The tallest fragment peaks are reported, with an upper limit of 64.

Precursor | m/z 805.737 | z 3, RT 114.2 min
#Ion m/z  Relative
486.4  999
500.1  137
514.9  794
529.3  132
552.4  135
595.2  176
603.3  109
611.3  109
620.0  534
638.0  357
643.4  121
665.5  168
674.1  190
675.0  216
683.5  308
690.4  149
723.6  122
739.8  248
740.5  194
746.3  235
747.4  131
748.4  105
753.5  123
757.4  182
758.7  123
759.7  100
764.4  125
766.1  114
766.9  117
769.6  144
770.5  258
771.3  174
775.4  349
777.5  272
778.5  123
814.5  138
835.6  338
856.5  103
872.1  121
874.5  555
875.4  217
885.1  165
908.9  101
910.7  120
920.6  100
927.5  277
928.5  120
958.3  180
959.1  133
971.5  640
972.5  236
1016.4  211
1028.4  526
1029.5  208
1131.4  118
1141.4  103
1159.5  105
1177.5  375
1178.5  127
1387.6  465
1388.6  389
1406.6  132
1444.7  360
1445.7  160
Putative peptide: APALFFVSDNDPIGPPSSNQSVR (99%)
Formula: C107H163N29O35
Matched intensity: 62%
Bond coverage: 11 of 22
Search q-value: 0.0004
Source protein: LD15586p (l(2)k09913, Q7K274)
Protein's organism: Drosophila melanogaster
Precursor neutral mass: 2414.189 Da
Order not fixed by the main ion series: A1-F5, S8-D11, N19-R23
Fragment assignments:
y9^2+: 486.4
b5: 500.1
y10^2+: 514.9
y5: 603.3
y12^2+: 620.0
b12^2+: 638.0
y6: 690.4
b7: 746.3
b7 isotope: 747.4
y7: 777.5
y7 isotope: 778.5
y16^2+: 835.6
y8-H2O: 856.5
y8: 874.5
y8 isotope: 875.4
y17^2+: 885.1
y18^2+: 958.3
y9: 971.5
y9 isotope: 972.5
y10: 1028.4
y10 isotope: 1029.5
y11: 1141.4
b11-H2O: 1159.5
b11: 1177.5
b11 isotope: 1178.5
b13: 1387.6
b13 isotope: 1388.6
b14: 1444.7
b14 isotope: 1445.7

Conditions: Biological source: Drosophila melanogaster. Sample details: material: whole larvae; genotype: act-Gal4, Gal80ts > UAS-Ihog-RFP; treatment: RFP-Trap pull-down of Ihog-RFP; time: 18 h transgene expression; extract: RFP-Trap immunoprecipitate. The digestion used trypsin. Instrument and fragmentation method: LTQ Orbitrap Velos, CID. Fragment masses are of low resolution, good to about 0.5 m/z.